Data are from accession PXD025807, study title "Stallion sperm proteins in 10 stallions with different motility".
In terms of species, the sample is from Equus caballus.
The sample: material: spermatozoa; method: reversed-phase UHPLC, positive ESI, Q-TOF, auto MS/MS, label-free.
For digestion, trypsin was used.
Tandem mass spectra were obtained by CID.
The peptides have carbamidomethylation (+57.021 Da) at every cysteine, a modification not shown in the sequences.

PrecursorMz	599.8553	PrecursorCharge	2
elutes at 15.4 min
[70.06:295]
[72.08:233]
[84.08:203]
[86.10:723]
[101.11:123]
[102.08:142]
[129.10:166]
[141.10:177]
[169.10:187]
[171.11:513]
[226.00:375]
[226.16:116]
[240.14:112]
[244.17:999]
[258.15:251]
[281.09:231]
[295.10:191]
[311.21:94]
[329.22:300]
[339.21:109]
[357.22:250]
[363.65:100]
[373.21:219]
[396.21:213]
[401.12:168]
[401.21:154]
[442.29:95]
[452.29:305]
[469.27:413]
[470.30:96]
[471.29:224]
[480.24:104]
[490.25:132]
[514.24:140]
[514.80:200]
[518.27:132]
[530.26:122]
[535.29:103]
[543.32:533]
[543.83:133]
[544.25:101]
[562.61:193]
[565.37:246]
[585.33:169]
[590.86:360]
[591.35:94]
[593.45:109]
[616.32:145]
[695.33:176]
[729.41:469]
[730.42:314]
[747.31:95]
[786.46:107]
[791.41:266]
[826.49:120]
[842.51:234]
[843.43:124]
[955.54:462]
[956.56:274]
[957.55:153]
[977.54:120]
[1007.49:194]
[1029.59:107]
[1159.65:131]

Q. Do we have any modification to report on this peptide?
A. No.

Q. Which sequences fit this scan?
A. LGSVLLKDEPK
Confidence: very strong, 99%

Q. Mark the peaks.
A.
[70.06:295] [immonium P]
[72.08:233] [immonium V]
[84.08:203] [immonium K-NH3]
[86.10:723] [immonium L/I]
[101.11:123] [immonium K]
[102.08:142] [?]
[129.10:166] [?]
[141.10:177] [?]
[169.10:187] [?]
[171.11:513] [b2]
[226.00:375] [?]
[226.16:116] [y2-H2O]
[240.14:112] [b3-H2O]
[244.17:999] [y2]
[258.15:251] [b3]
[281.09:231] [?]
[295.10:191] [?]
[311.21:94] [?]
[329.22:300] [a4]
[339.21:109] [b4-H2O]
[357.22:250] [b4]
[363.65:100] [?]
[373.21:219] [y3]
[396.21:213] [?]
[401.12:168] [?]
[401.21:154] [?]
[442.29:95] [?]
[452.29:305] [b5-H2O]
[469.27:413] [b9-H2O++]
[470.30:96] [b5]
[471.29:224] [y8++]
[480.24:104] [?]
[490.25:132] [?]
[514.24:140] [?]
[514.80:200] [y9++]
[518.27:132] [?]
[530.26:122] [?]
[535.29:103] [?]
[543.32:533] [y10++]
[543.83:133] [?]
[544.25:101] [?]
[562.61:193] [?]
[565.37:246] [b6-H2O]
[585.33:169] [?]
[590.86:360] [p-H2O++]
[591.35:94] [p-NH3++]
[593.45:109] [?]
[616.32:145] [y5]
[695.33:176] [?]
[729.41:469] [y6]
[730.42:314] [?]
[747.31:95] [?]
[786.46:107] [?]
[791.41:266] [?]
[826.49:120] [b8]
[842.51:234] [y7]
[843.43:124] [?]
[955.54:462] [b9]
[956.56:274] [?]
[957.55:153] [?]
[977.54:120] [?]
[1007.49:194] [?]
[1029.59:107] [?]
[1159.65:131] [?]

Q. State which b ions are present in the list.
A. b2, b3, b4, b5, b8 and b9.